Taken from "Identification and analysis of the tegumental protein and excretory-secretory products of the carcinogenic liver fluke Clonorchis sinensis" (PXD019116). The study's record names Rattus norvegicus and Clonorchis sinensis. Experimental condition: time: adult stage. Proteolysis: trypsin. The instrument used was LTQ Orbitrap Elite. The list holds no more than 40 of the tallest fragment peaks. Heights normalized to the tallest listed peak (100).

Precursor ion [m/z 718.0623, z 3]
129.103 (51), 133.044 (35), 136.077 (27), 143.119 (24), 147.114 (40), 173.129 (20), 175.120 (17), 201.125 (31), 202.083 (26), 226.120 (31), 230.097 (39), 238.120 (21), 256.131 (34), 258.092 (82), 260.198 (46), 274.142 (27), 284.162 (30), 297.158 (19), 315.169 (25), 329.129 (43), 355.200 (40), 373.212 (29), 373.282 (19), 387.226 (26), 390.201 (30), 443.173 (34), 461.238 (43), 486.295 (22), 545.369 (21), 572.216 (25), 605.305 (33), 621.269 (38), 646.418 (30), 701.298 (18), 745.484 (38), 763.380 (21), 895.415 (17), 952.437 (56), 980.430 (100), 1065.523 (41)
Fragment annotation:
147.114 → y1 +K
260.198 → y2 +I
373.282 → y3 +I
545.369 → y5 +TA
646.418 → y6 +T
745.484 → y7 +V
605.305 → b5
763.380 → b7 +GT
980.430 → b9 +C(+57.02)G
129.103 → y1-H2O
952.437 → a9
256.131 → int TTA-H2O
274.142 → int TTA
297.158 → int INS-H2O
315.169 → int INS
373.212 → int VTTA
387.226 → int TTAI
133.044 → imm(C(cam))
136.077 → imm(Y)
ID: IYRGDGTC(+57.02)GINSIVTTAIIK (prob. 90%)
PTMs: carbamidomethylation on C8 | Formula: C93H158N26O30S | Theoretical neutral mass: 2151.1358 Da | Intensity explained: 50% | Cleavages seen: 9 of 19 | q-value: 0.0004 | Precursor neutral mass: 2151.165 Da | Order not shown by the fragments: I1-D5, G6-T7, C8-G9, I10-I13, T16-A17